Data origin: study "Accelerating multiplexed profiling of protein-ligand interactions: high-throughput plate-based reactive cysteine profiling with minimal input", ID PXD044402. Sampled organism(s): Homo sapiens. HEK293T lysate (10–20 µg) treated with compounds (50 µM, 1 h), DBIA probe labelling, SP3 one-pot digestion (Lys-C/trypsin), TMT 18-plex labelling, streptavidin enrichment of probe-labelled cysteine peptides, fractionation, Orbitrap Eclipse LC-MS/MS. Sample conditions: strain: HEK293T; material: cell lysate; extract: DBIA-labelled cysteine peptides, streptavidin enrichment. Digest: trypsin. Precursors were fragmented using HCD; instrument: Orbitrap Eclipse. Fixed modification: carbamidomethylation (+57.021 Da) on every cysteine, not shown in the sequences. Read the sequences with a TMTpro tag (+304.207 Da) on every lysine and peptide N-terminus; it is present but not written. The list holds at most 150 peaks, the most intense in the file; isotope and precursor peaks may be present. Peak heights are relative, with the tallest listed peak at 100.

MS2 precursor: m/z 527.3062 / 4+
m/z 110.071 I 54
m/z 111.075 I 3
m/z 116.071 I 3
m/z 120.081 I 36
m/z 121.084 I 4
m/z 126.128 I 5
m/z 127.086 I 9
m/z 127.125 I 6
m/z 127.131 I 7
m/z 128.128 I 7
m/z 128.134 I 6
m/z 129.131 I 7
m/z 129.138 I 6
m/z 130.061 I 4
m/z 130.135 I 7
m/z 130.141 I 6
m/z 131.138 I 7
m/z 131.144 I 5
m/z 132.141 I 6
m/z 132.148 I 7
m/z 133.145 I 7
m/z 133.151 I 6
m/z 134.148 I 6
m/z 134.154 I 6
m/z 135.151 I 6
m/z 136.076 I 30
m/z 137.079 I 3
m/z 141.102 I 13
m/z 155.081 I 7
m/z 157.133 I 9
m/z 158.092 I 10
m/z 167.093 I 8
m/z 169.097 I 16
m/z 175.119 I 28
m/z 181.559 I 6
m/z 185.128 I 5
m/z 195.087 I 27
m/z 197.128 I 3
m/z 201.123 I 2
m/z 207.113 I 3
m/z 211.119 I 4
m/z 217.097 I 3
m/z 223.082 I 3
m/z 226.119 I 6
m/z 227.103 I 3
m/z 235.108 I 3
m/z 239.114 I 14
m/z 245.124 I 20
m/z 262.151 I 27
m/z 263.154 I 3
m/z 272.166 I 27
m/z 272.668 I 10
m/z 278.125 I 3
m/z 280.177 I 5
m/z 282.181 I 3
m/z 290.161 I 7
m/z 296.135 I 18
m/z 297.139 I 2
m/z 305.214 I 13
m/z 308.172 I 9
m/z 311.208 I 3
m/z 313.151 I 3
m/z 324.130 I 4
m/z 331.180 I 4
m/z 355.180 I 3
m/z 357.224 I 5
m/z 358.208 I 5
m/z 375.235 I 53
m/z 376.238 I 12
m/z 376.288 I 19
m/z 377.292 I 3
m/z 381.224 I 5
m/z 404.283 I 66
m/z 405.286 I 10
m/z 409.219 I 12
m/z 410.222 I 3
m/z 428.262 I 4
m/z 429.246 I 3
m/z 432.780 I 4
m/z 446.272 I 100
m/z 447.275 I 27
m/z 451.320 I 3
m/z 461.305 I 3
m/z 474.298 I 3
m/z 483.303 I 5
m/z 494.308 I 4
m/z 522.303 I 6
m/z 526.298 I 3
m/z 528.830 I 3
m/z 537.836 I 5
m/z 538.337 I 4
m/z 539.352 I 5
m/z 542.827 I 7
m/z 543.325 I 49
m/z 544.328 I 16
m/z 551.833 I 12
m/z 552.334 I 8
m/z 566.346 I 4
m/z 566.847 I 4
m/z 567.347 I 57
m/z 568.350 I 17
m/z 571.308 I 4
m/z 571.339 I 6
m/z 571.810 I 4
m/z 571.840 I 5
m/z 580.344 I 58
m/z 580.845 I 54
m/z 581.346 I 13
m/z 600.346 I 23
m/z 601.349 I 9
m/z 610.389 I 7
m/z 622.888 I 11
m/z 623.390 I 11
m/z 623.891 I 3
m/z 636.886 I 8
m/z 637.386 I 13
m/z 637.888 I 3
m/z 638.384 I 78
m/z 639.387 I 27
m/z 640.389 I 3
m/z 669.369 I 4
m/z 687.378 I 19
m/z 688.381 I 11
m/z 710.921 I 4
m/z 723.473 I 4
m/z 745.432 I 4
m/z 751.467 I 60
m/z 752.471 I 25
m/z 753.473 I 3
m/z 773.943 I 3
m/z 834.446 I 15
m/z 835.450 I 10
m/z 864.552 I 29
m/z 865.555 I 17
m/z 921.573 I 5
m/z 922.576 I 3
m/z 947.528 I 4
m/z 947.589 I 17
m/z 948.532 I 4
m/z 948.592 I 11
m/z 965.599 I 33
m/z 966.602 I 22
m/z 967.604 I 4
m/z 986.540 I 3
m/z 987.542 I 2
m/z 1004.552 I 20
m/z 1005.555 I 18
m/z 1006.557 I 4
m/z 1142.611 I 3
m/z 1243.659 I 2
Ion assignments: 446.272 = y4; 638.384 = b3; 404.283 = b1; 751.467 = b4; 580.344 = b8++; 567.347 = b2; 580.845 = b8++ M+1; 110.071 = immonium H; 375.235 = y3; 543.325 = y5; 120.081 = immonium F; 965.599 = b6; 136.076 = immonium Y; 864.552 = b5; 175.119 = y1; 272.166 = y5++; 447.275 = y4 M+1; 262.151 = y2; 639.387 = b3 M+1; 195.087 = internal HG; 752.471 = b4 M+1; 600.346 = y6; 966.602 = b6 M+1; 1004.552 = y10; 245.124 = y2-NH3; 376.288 = a1; 687.378 = y7; 1005.555 = y10 M+1; 296.135 = internal THG; 947.589 = b6-H2O; 865.555 = b5 M+1; 568.350 = b2 M+1; 544.328 = y5 M+1; 169.097 = internal PA; 834.446 = y8; 239.114 = internal TH; 581.346 = b8++ M+2; 305.214 = intact tag; 637.386 = b9++ M+1; 141.102 = internal PA-CO; 376.238 = y3 M+1; 409.219 = internal LTHG; 551.833 = b7++; 948.592 = b6-H2O M+1; 688.381 = y7 M+1; 272.668 = y5++ M+1; 405.286 = b1 M+1; 835.450 = y8 M+1; 158.092 = y1-NH3; 127.086 = internal GP-CO; 601.349 = y6 M+1; 157.133 = internal AI-CO; 308.172 = internal HGI; 167.093 = internal HG-CO; 636.886 = b9++; 552.334 = b7++ M+1; 542.827 = b7-H2O++; 155.081 = internal GP; 127.131 = reporter ion; 133.145 = reporter ion; 131.138 = reporter ion; 128.128 = reporter ion; 610.389 = a3; 130.135 = reporter ion; 132.148 = reporter ion; 129.131 = reporter ion; 226.119 = internal GPA; 127.125 = reporter ion; 128.134 = reporter ion; 135.151 = reporter ion; 133.151 = reporter ion; 129.138 = reporter ion; 130.141 = reporter ion; 132.141 = reporter ion; 134.148 = reporter ion; 134.154 = reporter ion; 571.339 = b8-H2O++; 131.144 = reporter ion; 185.128 = internal AI; 539.352 = a2; 126.128 = reporter ion; 571.840 = b8-H2O++ M+1; 357.224 = y3-H2O; 358.208 = y3-NH3; 723.473 = a4; 947.528 = y9; 669.369 = y7-H2O; 1006.557 = y10 M+2; 571.810 = y11++ M+1; 211.119 = internal TH-CO; 121.084 = immonium F M+1; 571.308 = y11++; 967.604 = b6 M+2; 428.262 = y4-H2O; 948.532 = y9 M+1; 753.473 = b4 M+2; 313.151 = internal SGPA; 282.181 = internal PAI; 637.888 = b9++ M+2; 111.075 = immonium H M+1; 278.125 = internal THG-H2O; 207.113 = internal YA-CO; 263.154 = y2 M+1; 137.079 = immonium Y M+1; 640.389 = b3 M+2; 235.108 = internal YA; 377.292 = a1 M+1; 410.222 = internal LTHG M+1; 986.540 = y10-H2O; 429.246 = y4-NH3; 201.123 = internal IS; 297.139 = internal THG M+1; 987.542 = y10-H2O M+1
Sequences that fit:
1. VYAILTHGIFSGPAISR (secure)
Mods: only the fixed ones | Molecular formula: C92[13C]7H157N23[15N]2O25 | Mass error: -0.1 ppm | Matched intensity: 92% | Bond coverage: 16 of 16 | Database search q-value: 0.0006 | Order not shown by the fragments: none